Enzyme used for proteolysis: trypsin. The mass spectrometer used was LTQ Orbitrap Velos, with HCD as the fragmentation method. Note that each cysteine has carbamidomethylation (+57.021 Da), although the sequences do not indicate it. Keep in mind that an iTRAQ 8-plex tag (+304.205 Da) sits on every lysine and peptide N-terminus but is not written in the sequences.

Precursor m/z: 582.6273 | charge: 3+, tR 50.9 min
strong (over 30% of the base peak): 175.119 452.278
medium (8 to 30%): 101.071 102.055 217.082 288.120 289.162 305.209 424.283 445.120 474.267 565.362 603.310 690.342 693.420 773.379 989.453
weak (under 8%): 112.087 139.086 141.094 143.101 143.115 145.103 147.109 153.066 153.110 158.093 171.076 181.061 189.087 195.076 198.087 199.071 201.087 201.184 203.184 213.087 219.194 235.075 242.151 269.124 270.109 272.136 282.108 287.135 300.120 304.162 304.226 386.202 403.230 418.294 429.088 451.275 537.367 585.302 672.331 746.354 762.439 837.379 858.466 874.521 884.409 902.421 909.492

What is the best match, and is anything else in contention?
FIQSEM[Oxidation]SEAVER
Confidence: 99%
Runners-up: nothing close

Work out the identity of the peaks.
mz,ion
101.071,immonium Q
102.055,immonium E
112.087,immonium R-17
158.093,y1-17
175.119,y1
189.087,int(SE-28)
199.071,int(SE-18)
201.087,int(EA)
217.082,int(SE)
235.075,int(M[Oxidation]S)
242.151,int(IQ)
270.109,int(SEA-18)
287.135,y2-17
288.120,int(SEA)
304.162,y2
305.209,tag ion
386.202,y3-17
403.230,y3
424.283,a1
452.278,b1
474.267,y4
537.367,a2
565.362,b2
585.302,y5-18
603.310,y5
672.331,y6-18
690.342,y6
693.420,b3
762.439,b4-18
773.379,y7-64
837.379,y7
902.421,y8-64
909.492,b5
989.453,y9-64